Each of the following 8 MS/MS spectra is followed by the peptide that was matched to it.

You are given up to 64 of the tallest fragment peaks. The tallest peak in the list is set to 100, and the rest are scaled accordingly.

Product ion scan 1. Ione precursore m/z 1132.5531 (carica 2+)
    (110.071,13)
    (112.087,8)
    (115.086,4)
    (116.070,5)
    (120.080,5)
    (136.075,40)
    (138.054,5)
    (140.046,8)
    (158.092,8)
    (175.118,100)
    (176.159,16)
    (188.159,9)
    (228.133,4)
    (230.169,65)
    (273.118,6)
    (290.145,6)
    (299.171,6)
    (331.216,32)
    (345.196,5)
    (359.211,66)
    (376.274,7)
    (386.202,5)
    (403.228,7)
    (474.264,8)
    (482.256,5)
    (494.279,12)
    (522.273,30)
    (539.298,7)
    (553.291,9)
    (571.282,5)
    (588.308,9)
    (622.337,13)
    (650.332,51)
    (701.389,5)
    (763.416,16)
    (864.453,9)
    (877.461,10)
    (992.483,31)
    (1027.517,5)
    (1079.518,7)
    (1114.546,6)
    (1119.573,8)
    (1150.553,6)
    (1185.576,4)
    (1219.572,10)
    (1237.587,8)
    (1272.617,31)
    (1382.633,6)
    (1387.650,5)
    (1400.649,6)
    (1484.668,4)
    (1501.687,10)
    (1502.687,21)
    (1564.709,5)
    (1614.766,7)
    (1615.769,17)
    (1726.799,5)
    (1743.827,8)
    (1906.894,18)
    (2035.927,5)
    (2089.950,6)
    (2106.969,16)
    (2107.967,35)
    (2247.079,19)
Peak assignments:
  175.118 y1 +R
  290.145 y2 +D
  403.228 y3 +L
  474.264 y4 +A
  588.308 y5 +N
  701.389 y6 +L
  864.453 y7 +Y
  1027.517 y8 +Y
  1114.546 y9 +S
  1185.576 y10 +A
  1272.617 y11 +S
  1387.650 y12 +D
  1501.687 y13 +N
  1614.766 y14 +L
  359.211 b1 +(tmt)-E
  522.273 b2 +Y
  650.332 b3 +Q
  763.416 b4 +L
  877.461 b5 +N
  992.483 b6 +D
  1079.518 b7 +S
  1150.553 b8 +A
  1237.587 b9 +S
  1400.649 b10 +Y
  158.092 y1-NH3
  273.118 y2-NH3
  386.202 y3-NH3
  571.282 y5-NH3
  1484.668 y13-NH3
  1219.572 b9-H2O
  1382.633 b10-H2O
  331.216 a1
  494.279 a2
  622.337 a3
  228.133 internal-LN
  299.171 internal-LNA
  112.087 immonium R-NH3
  136.075 immonium Y
  230.169 whole tag
Candidate sequences:
1. (tmt)-EYQLNDSASYYLNALDR - 0.99

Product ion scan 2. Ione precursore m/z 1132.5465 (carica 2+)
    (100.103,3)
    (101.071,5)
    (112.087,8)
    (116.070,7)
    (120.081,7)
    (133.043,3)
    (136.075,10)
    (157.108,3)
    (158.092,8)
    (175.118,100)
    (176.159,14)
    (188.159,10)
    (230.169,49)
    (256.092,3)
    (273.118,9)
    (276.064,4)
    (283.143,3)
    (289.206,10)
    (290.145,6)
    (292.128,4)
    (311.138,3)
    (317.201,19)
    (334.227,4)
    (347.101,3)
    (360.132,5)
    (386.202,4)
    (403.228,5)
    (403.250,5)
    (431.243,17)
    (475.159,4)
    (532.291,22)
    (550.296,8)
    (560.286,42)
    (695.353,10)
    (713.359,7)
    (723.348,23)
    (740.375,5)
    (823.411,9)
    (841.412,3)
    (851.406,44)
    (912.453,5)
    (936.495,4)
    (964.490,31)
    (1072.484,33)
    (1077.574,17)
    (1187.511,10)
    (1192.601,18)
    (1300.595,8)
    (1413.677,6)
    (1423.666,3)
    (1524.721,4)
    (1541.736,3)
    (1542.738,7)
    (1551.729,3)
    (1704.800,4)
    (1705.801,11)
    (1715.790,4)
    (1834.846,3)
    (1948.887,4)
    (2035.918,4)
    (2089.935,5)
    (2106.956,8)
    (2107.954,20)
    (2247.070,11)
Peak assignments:
  175.118 y1 +R
  290.145 y2 +D
  403.228 y3 +L
  550.296 y4 +F
  713.359 y5 +Y
  841.412 y6 +Q
  912.453 y7 +A
  1072.484 y8 +C(cam)
  1187.511 y9 +D
  1300.595 y10 +I
  1413.677 y11 +L
  1541.736 y12 +Q
  1704.800 y13 +Y
  317.201 b1 +(tmt)-S
  431.243 b2 +N
  560.286 b3 +E
  723.348 b4 +Y
  851.406 b5 +Q
  964.490 b6 +L
  1077.574 b7 +I
  1192.601 b8 +D
  1423.666 b10 +C(cam)A
  1551.729 b11 +Q
  157.108 y1-H2O
  158.092 y1-NH3
  273.118 y2-NH3
  386.202 y3-NH3
  695.353 y5-H2O
  823.411 y6-H2O
  1524.721 y12-NH3
  289.206 a1
  403.250 a2
  532.291 a3
  936.495 a6
  276.064 internal-DC(cam)
  283.143 internal-YF-CO
  292.128 internal-YQ
  311.138 internal-YF
  347.101 internal-DC(cam)A
  360.132 internal-C(cam)AQ
  475.159 internal-DC(cam)AQ
  101.071 immonium Q
  112.087 immonium R-NH3
  120.081 immonium F
  133.043 immonium C(cam)
  136.075 immonium Y
  230.169 whole tag
Candidate sequences:
1. (tmt)-SNEYQLIDC(cam)AQYFLDR - 0.99

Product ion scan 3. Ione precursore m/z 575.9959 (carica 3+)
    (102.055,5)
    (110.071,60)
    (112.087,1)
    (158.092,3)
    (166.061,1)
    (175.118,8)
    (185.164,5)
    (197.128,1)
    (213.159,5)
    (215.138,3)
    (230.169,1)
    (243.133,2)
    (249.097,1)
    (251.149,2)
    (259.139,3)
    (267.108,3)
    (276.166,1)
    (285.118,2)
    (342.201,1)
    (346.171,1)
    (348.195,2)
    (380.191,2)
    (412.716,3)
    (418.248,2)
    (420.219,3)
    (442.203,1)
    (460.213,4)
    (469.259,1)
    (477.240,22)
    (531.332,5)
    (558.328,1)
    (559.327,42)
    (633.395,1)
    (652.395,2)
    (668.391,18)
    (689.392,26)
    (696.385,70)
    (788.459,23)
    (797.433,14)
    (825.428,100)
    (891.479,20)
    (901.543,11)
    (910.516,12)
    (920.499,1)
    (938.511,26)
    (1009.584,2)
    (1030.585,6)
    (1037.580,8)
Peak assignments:
  175.118 y1 +R
  276.166 y2 +T
  420.219 y4 +GS
  477.240 y5 +G
  689.392 y7 +LV
  788.459 y8 +V
  901.543 y9 +I
  1030.585 y10 +E
  559.327 b3 +(tmt)-SEI
  696.385 b4 +H
  825.428 b5 +E
  938.511 b6 +I
  1037.580 b7 +V
  158.092 y1-NH3
  259.139 y2-NH3
  346.171 y3-NH3
  460.213 y5-NH3
  920.499 b6-H2O
  418.248 a2
  531.332 a3
  668.391 a4
  797.433 a5
  910.516 a6
  1009.584 a7
  185.164 internal-IV-CO
  213.159 internal-IV
  215.138 internal-EI-CO
  243.133 internal-EI
  249.097 internal-HE-H2O
  251.149 internal-IH
  267.108 internal-HE
  342.201 internal-EIV
  380.191 internal-EIH
  102.055 immonium E
  110.071 immonium H
  112.087 immonium R-NH3
  230.169 whole tag
Candidate sequences:
1. (tmt)-SEIHEIVLVGGSTR - 0.99

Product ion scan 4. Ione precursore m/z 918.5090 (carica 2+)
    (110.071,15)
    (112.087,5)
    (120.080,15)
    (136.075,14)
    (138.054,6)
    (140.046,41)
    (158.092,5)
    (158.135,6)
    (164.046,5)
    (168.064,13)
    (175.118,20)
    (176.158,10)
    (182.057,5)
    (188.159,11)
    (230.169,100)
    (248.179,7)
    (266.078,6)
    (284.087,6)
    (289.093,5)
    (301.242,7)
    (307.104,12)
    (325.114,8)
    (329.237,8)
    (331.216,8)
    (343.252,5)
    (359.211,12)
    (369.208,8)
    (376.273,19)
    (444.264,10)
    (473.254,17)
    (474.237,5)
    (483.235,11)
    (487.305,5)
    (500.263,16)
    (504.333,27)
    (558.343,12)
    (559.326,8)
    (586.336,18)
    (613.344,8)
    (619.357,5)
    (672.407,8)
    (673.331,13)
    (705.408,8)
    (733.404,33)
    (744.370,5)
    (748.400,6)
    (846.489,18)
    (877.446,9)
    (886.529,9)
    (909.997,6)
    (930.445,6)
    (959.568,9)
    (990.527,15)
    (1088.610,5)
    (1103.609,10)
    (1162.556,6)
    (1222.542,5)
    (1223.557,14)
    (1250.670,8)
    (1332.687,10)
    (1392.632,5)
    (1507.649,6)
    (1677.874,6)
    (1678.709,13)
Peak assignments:
  376.273 y1 +K(tmt)
  504.333 y2 +Q
  619.357 y3 +D
  748.400 y4 +E
  877.446 y5 +E
  990.527 y6 +L
  1103.609 y7 +I
  1250.670 y8 +F
  359.211 b1 +(tmt)-E
  473.254 b2 +N
  586.336 b3 +L
  733.404 b4 +F
  846.489 b5 +I
  959.568 b6 +L
  1088.610 b7 +E
  1332.687 b9 +ED
  487.305 y2-NH3
  331.216 a1
  558.343 a3
  705.408 a4
  909.997 prec-NH3(2+)
  120.080 immonium F
  230.169 whole tag
Candidate sequences:
1. (tmt)-ENLFILEEDQK(tmt) - 0.99

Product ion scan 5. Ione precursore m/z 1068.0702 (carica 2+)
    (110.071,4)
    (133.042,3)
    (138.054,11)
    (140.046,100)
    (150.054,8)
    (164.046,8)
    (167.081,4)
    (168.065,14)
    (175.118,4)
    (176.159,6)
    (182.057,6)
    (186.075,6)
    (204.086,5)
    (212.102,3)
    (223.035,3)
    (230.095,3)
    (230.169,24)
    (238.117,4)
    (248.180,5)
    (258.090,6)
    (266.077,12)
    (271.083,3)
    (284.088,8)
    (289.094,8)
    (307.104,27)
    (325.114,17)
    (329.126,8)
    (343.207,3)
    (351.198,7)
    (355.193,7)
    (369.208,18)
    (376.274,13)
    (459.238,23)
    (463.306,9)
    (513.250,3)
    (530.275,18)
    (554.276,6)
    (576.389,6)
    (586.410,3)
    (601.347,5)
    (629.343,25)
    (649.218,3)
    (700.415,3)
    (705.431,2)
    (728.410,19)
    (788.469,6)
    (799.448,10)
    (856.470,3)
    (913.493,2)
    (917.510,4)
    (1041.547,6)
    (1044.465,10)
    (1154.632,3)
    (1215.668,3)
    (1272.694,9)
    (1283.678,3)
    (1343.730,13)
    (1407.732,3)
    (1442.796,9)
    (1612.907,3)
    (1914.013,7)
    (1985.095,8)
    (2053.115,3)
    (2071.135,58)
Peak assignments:
  376.274 y1 +K(tmt)
  463.306 y2 +S
  576.389 y3 +L
  705.431 y4 +E
  1407.732 y12
  459.238 b2 +(tmt)-ND
  530.275 b3 +A
  629.343 b4 +V
  728.410 b5 +V
  799.448 b6 +A
  856.470 b7 +G
  913.493 b8 +G
  1041.547 b10 +GA
  1154.632 b11 +I
  1283.678 b12 +E
  788.469 y5-CH4SO
  917.510 y6-CH4SO
  1215.668 y10-CH4SO
  1272.694 y11-CH4SO
  1343.730 y12-CH4SO
  1442.796 y13-CH4SO
  1612.907 y15-CH4SO
  513.250 b3-NH3
  601.347 a4
  700.415 a5
  230.169 whole tag
Candidate sequences:
1. (tmt)-NDAVVAGGGAIEM(ox)ELSK(tmt) - 0.99

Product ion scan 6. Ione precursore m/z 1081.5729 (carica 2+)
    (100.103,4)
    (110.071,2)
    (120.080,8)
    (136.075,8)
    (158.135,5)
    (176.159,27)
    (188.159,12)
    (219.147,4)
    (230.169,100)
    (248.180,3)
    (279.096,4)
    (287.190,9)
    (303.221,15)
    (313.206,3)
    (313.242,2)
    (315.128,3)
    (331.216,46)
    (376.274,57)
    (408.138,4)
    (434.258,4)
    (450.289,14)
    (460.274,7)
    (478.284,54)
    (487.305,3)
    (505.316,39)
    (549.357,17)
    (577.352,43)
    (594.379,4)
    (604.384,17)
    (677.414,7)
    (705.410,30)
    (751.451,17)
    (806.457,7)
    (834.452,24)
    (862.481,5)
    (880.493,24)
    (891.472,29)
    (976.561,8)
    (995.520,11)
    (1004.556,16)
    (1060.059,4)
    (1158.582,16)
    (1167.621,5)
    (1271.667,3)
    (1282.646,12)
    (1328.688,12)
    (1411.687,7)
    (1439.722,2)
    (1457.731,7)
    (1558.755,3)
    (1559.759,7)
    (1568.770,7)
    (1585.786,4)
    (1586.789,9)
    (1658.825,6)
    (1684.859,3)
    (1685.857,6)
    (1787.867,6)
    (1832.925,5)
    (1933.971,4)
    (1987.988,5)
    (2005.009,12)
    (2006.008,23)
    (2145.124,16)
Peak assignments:
  376.274 y1 +K(tmt)
  505.316 y2 +E
  604.384 y3 +V
  751.451 y4 +F
  880.493 y5 +E
  995.520 y6 +D
  1158.582 y7 +Y
  1271.667 y8 +I
  1328.688 y9 +G
  1457.731 y10 +E
  1585.786 y11 +Q
  1684.859 y12 +V
  331.216 b1 +(tmt)-T
  478.284 b2 +F
  577.352 b3 +V
  705.410 b4 +Q
  834.452 b5 +E
  891.472 b6 +G
  1004.556 b7 +I
  1167.621 b8 +Y
  1282.646 b9 +D
  1411.687 b10 +E
  1558.755 b11 +F
  487.305 y2-H2O
  862.481 y5-H2O
  1439.722 y10-H2O
  1568.770 y11-NH3
  460.274 b2-H2O
  303.221 a1
  450.289 a2
  549.357 a3
  677.414 a4
  806.457 a5
  976.561 a7
  279.096 internal-YD
  315.128 internal-QEG
  408.138 internal-YDE
  120.080 immonium F
  136.075 immonium Y
  230.169 whole tag
Candidate sequences:
1. (tmt)-TFVQEGIYDEFVEK(tmt) - 0.99

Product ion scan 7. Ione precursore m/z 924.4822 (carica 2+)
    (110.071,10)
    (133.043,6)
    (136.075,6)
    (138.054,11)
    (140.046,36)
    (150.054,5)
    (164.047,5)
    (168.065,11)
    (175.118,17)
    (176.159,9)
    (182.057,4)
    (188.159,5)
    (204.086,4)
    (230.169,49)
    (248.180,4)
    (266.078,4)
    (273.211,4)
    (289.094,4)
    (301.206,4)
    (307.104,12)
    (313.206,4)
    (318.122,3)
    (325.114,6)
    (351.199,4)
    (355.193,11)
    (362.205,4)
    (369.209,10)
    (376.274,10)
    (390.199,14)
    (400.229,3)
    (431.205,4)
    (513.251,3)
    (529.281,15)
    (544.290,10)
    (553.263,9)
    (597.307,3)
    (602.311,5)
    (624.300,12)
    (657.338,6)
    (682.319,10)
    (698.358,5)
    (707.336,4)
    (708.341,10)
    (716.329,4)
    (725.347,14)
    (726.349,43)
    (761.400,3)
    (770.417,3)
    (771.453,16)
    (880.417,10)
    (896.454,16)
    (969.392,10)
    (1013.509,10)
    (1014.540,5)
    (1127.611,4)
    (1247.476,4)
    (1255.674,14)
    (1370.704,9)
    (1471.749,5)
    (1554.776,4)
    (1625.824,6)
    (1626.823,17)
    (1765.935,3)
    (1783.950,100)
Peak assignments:
  175.118 y1 +R
  771.453 y6
  1014.540 y8 +NE
  1127.611 y9 +I
  1255.674 y10 +Q
  1370.704 y11 +D
  1471.749 y12 +T
  318.122 y2-NH3
  431.205 y3-NH3
  544.290 y4-NH3
  529.281 b3-CH4SO
  657.338 b4-CH4SO
  770.417 b5-CH4SO
  1013.509 b7-CH4SO
  133.043 immonium C(cam)
  230.169 whole tag
Candidate sequences:
1. (tmt)-M(ox)TDQINEPILLC(cam)R - 0.90

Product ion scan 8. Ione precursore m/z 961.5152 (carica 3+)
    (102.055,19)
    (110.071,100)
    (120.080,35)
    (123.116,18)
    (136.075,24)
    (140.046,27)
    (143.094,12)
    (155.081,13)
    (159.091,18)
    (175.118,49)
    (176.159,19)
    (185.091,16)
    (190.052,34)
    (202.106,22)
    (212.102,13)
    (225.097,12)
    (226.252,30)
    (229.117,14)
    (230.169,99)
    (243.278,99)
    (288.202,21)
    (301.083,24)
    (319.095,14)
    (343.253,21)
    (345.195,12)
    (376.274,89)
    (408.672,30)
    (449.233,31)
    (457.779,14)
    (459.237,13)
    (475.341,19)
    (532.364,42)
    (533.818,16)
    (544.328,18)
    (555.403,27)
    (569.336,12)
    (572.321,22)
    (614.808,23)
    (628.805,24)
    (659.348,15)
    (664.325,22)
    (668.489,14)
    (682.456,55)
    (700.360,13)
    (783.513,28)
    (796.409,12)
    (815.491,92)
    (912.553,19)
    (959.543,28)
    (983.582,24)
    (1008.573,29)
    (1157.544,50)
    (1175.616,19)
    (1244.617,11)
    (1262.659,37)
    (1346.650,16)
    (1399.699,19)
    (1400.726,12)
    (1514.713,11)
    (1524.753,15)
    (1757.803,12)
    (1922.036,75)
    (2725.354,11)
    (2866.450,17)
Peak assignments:
  175.118 y1 +R
  288.202 y2 +I
  959.543 y8
  1175.616 y10 +TD
  1262.659 y11 +S
  1399.699 y12 +H
  700.360 y12(2+)
  343.253 b1 +(tmt)-I
  555.403 b3 +LV
  668.489 b4 +I
  783.513 b5 +D
  912.553 b6 +E
  983.582 b7 +A
  102.055 immonium E
  110.071 immonium H
  230.169 whole tag
Candidate sequences:
1. (tmt)-ILVIDEATANVDHSTDSLIQETIR - 0.99

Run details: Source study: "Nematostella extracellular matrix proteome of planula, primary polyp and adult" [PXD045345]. Organism: Nematostella vectensis. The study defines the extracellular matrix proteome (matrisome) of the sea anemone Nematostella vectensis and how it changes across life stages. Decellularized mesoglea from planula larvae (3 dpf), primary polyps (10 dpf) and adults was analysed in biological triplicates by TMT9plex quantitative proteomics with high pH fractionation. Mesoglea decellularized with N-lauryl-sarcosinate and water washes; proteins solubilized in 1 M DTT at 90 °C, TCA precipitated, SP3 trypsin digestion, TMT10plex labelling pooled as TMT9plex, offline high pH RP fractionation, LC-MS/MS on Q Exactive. The digesting enzyme was trypsin. Data acquired on Q Exactive.